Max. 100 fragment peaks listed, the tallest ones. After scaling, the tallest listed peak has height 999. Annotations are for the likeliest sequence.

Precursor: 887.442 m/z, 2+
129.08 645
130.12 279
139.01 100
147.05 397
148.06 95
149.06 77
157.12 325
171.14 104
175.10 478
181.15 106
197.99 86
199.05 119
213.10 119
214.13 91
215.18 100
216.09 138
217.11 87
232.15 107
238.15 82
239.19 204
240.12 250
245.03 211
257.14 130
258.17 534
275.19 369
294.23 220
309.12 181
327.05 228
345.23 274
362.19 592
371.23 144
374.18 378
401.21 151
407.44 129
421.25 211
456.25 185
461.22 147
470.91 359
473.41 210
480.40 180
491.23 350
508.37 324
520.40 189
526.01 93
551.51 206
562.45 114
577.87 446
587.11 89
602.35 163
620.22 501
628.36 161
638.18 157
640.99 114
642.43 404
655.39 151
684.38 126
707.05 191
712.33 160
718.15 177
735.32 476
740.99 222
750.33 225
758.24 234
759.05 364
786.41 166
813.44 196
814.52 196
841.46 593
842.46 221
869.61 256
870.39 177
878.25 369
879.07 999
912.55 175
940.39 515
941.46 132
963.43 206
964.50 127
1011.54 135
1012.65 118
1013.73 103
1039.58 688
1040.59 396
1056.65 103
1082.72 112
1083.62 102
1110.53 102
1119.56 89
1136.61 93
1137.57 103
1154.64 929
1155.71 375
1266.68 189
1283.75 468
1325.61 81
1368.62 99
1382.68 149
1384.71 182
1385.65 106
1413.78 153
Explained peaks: y1 +K (147.05), y2 +Q (275.19), y3 +S (362.19), y4 +E (491.23), y5 +E (620.22), y6 +D (735.32), y10 (1119.56), y11 +F (1266.68), y13²⁺ +TI (740.99), b2 +RH (294.23), b4 +TI (508.37), b5 +F (655.39), b6 +G (712.33), b7 +E (841.46), b8 +V (940.39), b8²⁺ (470.91), b9 +V (1039.58), b10 +D (1154.64), b10²⁺ (577.87), b11 +E (1283.75), b11²⁺ (642.43), y2-H2O (257.14), y2-NH3 (258.17), y3-NH3 (345.23), b10-H2O (1136.61), b10-NH3 (1137.57), a1 (129.08), a4 (480.40), a6 (684.38), a7 (813.44), a8 (912.55), a9 (1011.54), a12 (1384.71), prec-H2O²⁺ (878.25), b7 iso1 (842.46), b8 iso1 (941.46), b9 iso1 (1040.59), b10 iso1 (1155.71)
Candidates, best first:
* RHTIFGEVVDEESQK - 0.99
Modified residues: none
Calculated monoisotopic mass: 1772.8693 Da
Intensity explained: 54%
Cleavages seen: 12 of 14
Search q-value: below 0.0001
Observed mass: 1772.869 Da
Order not shown by the fragments: R1-H2, T3-I4

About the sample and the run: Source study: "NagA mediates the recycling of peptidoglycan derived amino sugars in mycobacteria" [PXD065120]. Sample source (organism): Mycolicibacterium smegmatis. Cleaved with trypsin. MS used: Orbitrap Fusion. Fragment masses are of low resolution, good to about 0.5 m/z.